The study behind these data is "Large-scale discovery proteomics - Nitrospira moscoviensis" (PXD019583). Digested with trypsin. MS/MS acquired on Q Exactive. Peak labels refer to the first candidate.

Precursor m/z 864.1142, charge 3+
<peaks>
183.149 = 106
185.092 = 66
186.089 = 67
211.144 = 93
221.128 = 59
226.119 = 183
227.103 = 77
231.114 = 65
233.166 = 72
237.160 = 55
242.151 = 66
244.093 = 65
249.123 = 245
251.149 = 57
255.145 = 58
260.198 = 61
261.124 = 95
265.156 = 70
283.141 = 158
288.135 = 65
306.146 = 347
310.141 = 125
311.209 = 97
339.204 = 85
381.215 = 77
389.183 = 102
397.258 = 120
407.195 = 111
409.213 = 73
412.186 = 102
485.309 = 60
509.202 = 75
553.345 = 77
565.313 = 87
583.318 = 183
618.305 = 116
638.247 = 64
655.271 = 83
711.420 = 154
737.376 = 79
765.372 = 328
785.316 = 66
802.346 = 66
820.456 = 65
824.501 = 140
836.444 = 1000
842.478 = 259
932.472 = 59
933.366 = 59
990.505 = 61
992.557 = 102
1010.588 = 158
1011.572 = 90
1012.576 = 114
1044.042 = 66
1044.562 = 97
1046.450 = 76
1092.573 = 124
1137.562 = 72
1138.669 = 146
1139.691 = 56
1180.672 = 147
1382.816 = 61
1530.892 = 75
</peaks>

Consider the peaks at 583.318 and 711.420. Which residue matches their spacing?
Delta = 128.102; match: lysine (K) (residue mass 128.095).

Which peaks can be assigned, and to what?
260.198 (y2+); 397.258 (y3+); 583.318 (y5+); 711.420 (y6+); 824.501 (y7+); 1010.588 (y8+); 1138.669 (y9+); 1382.816 (y11+); 1044.042 (y17++); 1092.573 (y18++); 306.146 (b3+); 407.195 (b4+); 565.313 (y5-H2O+); 288.135 (b3-H2O+); 389.183 (b4-H2O+); 283.141 (PGQ internal); 412.186 (PGQE internal); 655.271 (PGQENE internal)

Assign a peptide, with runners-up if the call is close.
TGFTPGQENEFMIKWLKGEHIK 98%

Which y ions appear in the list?
y2, y3, y5, y6, y7, y8, y9, y11, y17 and y18.